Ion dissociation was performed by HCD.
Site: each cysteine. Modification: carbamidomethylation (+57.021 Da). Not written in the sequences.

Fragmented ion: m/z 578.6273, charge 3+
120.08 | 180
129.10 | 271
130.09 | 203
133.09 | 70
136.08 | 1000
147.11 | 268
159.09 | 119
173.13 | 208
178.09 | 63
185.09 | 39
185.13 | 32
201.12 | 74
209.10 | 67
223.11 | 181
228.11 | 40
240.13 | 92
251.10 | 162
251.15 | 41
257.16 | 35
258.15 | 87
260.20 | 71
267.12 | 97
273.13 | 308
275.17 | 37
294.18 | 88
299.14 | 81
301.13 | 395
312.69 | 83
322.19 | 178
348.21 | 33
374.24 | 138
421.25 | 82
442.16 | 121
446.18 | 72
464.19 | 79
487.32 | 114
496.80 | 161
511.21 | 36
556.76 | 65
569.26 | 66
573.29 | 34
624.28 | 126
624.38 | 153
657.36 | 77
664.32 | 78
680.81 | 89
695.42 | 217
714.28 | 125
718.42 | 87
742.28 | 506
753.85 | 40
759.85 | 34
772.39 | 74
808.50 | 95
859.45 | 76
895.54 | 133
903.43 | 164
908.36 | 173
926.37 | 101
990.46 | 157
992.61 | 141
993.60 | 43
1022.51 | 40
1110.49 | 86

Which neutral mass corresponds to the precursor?
Subtract 1.00728 from the m/z and multiply the result by 3: 1732.860 Da.

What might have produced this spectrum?
HYYDYPSIAHLVQK - almost certain, 99%

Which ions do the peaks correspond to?
129.10 -> y1-H2O; 130.09 -> y1-NH3; 136.08 -> Imm-Y; 147.11 -> y1; 173.13 -> SI-CO internal; 185.09 -> PS internal; 185.13 -> IA internal; 201.12 -> SI internal; 209.10 -> AH internal; 251.15 -> HL internal; 257.16 -> y2-H2O; 258.15 -> y2-NH3; 273.13 -> a2; 275.17 -> y2; 301.13 -> b2; 312.69 -> y5++; 322.19 -> IAH internal; 348.21 -> y6++; 374.24 -> y3; 421.25 -> AHLV internal; 442.16 -> YYD internal; 446.18 -> b3-H2O; 464.19 -> b3; 487.32 -> y4; 496.80 -> y9++; 624.28 -> b10++; 624.38 -> y5; 680.81 -> b11++; 695.42 -> y6; 742.28 -> b5; 808.50 -> y7; 895.54 -> y8; 908.36 -> b7-H2O; 926.37 -> b7; 1110.49 -> b9

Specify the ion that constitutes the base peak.
The identity of the m/z 136.08 peak is Imm-Y: the immonium ion of tyrosine.

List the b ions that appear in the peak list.
b2, b3, b5, b7, b9, b10 and b11.

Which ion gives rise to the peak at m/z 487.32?
The peak at m/z 487.32 comes from y4, that is, the last 4 residues (LVQK), charge 1+.

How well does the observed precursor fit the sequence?
Theory gives m/z 578.6264; the error is then +1.6 ppm.